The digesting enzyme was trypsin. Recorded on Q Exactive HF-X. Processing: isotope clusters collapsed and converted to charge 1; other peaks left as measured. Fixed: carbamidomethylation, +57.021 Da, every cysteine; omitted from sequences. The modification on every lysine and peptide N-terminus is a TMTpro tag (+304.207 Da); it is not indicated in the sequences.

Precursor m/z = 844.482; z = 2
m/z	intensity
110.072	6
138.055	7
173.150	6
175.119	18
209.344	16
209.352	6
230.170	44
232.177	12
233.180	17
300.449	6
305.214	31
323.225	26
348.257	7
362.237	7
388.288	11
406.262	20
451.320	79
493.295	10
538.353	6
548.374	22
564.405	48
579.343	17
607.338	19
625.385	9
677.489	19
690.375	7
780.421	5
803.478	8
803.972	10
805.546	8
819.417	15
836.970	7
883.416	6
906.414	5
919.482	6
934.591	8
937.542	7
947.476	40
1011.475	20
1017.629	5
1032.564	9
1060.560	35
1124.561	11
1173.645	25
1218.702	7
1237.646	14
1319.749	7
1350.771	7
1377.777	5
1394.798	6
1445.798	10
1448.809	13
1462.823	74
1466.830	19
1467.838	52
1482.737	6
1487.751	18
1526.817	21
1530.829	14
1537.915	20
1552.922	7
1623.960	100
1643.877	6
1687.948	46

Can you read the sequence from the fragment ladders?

The precursor ion at m/z 844.482 carries charge 2+, so its neutral mass is 1686.949 Da.

y series, reading in from the C-terminus, initial value water plus a proton (19.018):
y1 451.320: +432.302 = K(+304.21)
y2 564.405: +113.085 = L/I
y3 677.489: +113.084 = L/I
y4 805.546: +128.057 = Q
y5 934.591: +129.045 = E
How far from the last y ion to MH+? 753.37 = residues left unassigned

b ions: N-terminus first, starting mass one proton (1.007):
b1 406.262: +405.255 = T with the terminal +304.21
b2 493.295: +87.033 = S
b3 607.338: +114.043 = N
b5 883.416: +276.078 = possibly E + M(+15.99) (order not shown)
b6 1011.475: +128.059 = Q
b7 1124.561: +113.086 = L/I
b8 1237.646: +113.085 = L/I
Delta (MH+ - H2O - last b): 432.30 = K(+304.21)

From b 607.338, y 934.591 and the neutral mass: 147.03 = M(+15.99)

For the matched peptide, TSNM(+15.99)EQIIK, the calculated mass is 1686.947 Da. Caveat: nothing in these steps tells L from I.

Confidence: 0.99
Fragment ions: y1 = 451.320, y2 = 564.405, precursor = 1687.948, b6-CH4SO = 947.476, b7-CH4SO = 1060.560, whole tag = 305.214, b8-CH4SO = 1173.645, b1 = 406.262, b6 = 1011.475, y3 = 677.489, b3 = 607.338, a3 = 579.343, b5-CH4SO = 819.417, b8 = 1237.646, b7 = 1124.561, b2 = 493.295, y4 = 805.546, y5 = 934.591, b4-CH4SO = 690.375, y8-CH4SO = 1218.702, b5 = 883.416, y6-CH4SO = 1017.629